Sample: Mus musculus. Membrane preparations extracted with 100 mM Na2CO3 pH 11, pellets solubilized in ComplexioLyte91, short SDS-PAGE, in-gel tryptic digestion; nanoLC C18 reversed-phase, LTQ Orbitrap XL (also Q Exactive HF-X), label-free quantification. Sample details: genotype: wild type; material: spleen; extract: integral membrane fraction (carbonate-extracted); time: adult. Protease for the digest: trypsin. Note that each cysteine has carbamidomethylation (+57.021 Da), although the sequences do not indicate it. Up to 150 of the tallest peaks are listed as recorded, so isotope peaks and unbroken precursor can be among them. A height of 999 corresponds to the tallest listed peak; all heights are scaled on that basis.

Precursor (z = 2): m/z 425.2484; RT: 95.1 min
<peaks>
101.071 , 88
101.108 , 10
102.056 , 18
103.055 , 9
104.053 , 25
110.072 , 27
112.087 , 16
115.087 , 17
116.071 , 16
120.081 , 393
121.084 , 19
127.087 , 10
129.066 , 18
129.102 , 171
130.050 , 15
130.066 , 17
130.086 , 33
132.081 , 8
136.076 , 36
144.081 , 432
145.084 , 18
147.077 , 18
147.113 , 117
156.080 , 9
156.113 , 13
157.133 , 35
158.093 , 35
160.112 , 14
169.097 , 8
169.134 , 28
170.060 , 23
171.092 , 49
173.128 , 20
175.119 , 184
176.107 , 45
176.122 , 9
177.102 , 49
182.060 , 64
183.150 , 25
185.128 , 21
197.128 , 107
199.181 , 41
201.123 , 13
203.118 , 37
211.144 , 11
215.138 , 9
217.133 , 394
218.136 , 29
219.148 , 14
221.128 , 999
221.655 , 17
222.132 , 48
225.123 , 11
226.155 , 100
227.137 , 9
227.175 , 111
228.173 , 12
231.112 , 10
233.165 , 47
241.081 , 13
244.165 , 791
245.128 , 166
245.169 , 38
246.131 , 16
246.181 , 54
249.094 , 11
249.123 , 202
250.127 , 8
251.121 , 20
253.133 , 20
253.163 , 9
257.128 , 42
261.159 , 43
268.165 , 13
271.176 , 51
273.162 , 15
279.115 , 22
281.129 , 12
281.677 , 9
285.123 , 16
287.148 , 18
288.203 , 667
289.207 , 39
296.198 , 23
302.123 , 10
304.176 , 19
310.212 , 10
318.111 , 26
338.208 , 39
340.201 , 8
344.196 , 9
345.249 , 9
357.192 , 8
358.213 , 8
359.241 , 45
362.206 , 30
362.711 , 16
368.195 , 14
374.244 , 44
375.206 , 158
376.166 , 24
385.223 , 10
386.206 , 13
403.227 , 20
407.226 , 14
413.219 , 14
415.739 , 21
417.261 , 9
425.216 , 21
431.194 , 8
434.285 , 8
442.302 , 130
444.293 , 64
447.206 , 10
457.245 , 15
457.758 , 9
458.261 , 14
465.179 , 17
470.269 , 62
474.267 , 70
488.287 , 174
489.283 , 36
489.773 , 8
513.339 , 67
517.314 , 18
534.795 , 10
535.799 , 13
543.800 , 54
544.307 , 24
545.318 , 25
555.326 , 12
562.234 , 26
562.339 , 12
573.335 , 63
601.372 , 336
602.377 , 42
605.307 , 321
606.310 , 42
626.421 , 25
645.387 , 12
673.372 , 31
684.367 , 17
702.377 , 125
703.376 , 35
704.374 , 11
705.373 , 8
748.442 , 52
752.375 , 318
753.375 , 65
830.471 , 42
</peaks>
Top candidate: TFLLMPK
Conf.: confident, 99%
Mods: none | Monoisotopic mass: 848.4830 Da | Precursor error: -0.9 ppm | Matched intensity: 40% | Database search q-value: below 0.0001 | Order not fixed by the main ion series: none
Fragment assignments:
mz,ion
221.128,a2
244.165,y2
120.081,immonium F
601.372,y5
249.123,b2
488.287,y4
129.102,y1-H2O
375.206,y3
147.113,y1
226.155,y2-H2O
748.442,y6
222.132,a2 isotope
374.244,internal FLL
602.377,y5 isotope
245.169,y2 isotope
130.086,y1-NH3
362.206,b3
104.053,immonium M
121.084,immonium F isotope
231.112,b2-H2O
101.108,immonium K
227.137,y2-NH3
344.196,b3-H2O
358.213,internal LLM
250.127,b2 isotope